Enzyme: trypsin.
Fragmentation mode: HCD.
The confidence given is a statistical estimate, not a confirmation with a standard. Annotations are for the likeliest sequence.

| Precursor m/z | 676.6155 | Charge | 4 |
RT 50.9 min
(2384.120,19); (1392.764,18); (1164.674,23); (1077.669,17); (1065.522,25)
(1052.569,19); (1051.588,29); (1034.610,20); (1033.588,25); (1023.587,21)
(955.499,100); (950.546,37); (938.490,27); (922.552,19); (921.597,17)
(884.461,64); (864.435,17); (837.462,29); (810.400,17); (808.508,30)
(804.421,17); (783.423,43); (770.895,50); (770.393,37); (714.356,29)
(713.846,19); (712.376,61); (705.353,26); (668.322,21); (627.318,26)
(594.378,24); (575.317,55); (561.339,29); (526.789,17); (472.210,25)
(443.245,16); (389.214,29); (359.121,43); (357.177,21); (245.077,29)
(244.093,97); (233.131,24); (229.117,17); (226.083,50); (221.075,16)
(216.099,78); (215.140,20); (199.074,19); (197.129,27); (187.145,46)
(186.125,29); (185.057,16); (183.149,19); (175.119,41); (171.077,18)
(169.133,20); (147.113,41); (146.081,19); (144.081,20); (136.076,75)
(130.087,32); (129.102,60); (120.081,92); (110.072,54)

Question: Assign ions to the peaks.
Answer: {"imm(H)": 110.072, "y(1)-H2O": 129.102, "y(1)-NH3": 130.087, "y(1)": 147.113, "internal LT-CO": 187.145, "internal LT-H2O": 197.129, "internal LT": 215.140, "a(2)": 216.099, "b(2)-H2O": 226.083, "internal LD": 229.117, "b(2)": 244.093, "internal DE": 245.077, "b(3)": 357.177, "internal DEN": 359.121, "y(3)": 389.214, "y(5)": 575.317, "b(5)": 627.318, "y(6)": 712.376, "y(13)++": 713.846, "y(14)++": 770.393, "y(14)++ iso1": 770.895, "y(7)": 783.423, "b(7)": 837.462, "y(8)": 884.461, "a(8)": 922.552, "b(8)": 950.546, "y(9)": 955.499, "b(9)-H2O": 1033.588, "b(9)": 1051.588, "b(10)": 1164.674}

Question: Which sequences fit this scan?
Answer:
1. NELNRPLLTLLDENIATAHSVNQK, 0.99

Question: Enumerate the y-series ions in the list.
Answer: y1, y3, y5, y6, y7, y8, y9, y13 and y14.

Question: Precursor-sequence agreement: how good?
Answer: m/z (calc) = 676.6161; error = -0.8 ppm.